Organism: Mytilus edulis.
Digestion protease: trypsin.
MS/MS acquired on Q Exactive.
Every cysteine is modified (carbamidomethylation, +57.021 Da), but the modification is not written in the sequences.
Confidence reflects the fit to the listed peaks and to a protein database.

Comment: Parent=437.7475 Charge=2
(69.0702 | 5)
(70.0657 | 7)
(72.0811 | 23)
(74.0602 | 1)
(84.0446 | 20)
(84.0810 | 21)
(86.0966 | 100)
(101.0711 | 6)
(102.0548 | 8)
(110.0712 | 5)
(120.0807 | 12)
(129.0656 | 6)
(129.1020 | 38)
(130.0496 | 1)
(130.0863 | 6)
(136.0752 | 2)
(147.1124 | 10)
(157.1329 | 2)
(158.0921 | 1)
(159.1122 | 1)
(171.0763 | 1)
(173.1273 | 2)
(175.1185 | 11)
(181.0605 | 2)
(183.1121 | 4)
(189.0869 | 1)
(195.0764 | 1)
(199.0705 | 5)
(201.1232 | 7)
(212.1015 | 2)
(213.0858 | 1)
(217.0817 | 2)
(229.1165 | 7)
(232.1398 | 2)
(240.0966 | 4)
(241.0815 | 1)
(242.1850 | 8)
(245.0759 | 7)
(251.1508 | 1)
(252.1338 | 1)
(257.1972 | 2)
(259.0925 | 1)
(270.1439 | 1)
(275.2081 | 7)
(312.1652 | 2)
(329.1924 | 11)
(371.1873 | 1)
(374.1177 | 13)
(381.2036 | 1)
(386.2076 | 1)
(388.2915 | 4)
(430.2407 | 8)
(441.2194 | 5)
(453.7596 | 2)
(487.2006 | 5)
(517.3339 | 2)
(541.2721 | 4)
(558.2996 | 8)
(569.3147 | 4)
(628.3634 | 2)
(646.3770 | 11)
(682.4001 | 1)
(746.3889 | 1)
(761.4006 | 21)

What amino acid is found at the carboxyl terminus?
Lysine (K).

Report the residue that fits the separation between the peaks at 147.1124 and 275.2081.
The separation is 128.0957, consistent with lysine (K) at residue mass 128.0950.

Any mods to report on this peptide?
No, there is none to report.

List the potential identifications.
IDEELKK - 99%

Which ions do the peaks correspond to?
Imm-E-H2O 84.0446; Imm-K-NH3 84.0810; Imm-L/I 86.0966; Imm-E 102.0548; y1-H2O 129.1020; y1-NH3 130.0863; y1 147.1124; a2 201.1232; b2 229.1165; y2-H2O 257.1972; y2 275.2081; int DEE 374.1177; y6 2+ 381.2036; y3 388.2915; b4 487.2006; y4 517.3339; y5-H2O 628.3634; y5 646.3770; y6 761.4006

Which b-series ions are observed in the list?
b2 and b4.

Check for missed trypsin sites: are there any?
1; cleavage was missed after K6.

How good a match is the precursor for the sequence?
Calculated m/z: 437.7477; error: -0.3 ppm.

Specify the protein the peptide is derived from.
NmrA-like family domain-containing protein 1 (MEDL_59010, A0A8S3UL99), residues 305 to 311 (shared; other genes: 3).